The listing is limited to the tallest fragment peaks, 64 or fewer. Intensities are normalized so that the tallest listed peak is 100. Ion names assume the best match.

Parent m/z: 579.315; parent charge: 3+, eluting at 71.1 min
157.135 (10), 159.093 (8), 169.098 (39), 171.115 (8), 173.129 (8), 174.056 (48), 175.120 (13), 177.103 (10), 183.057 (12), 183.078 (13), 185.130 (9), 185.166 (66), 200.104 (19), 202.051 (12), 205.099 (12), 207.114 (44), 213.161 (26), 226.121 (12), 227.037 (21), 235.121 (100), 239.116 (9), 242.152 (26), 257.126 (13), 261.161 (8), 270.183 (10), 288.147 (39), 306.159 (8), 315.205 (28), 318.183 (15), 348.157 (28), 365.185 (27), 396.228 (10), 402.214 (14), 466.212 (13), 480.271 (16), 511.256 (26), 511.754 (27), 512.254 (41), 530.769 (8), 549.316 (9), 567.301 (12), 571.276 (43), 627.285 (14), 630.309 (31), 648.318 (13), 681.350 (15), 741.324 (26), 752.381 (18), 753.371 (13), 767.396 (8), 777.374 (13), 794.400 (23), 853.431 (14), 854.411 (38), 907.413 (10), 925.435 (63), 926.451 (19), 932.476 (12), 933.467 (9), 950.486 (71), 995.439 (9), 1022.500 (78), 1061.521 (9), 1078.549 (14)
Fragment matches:
175.120 → y1
480.271 → y4
567.301 → y5
681.350 → y6
752.381 → y7
853.431 → y8
950.486 → y9
1078.549 → y10
213.161 → b2
270.183 → b3
932.476 → y9-H2O
933.467 → y9-NH3
1061.521 → y10-NH3
530.769 → y10-H2O(2+)
185.166 → a2
306.159 → internal PHA
318.183 → internal GFL
Possible peptides:
- LVGFLQQPTANSPHAR - very strong
Chemical formula: C77H122N24O22
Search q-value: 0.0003
Neutral mass: 1734.923 Da
Order not shown by the fragments: L1-V2, F4-Q6, P13-A15

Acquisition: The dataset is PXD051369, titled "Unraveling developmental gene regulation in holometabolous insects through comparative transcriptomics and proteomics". Sample origin: Bombyx mori. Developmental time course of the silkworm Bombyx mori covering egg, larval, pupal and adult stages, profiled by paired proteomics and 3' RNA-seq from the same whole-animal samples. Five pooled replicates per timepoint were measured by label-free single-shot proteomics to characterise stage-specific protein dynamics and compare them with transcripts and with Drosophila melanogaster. The sample was digested using trypsin. Fragmentation by HCD; spectra measured on Orbitrap Exploris 480.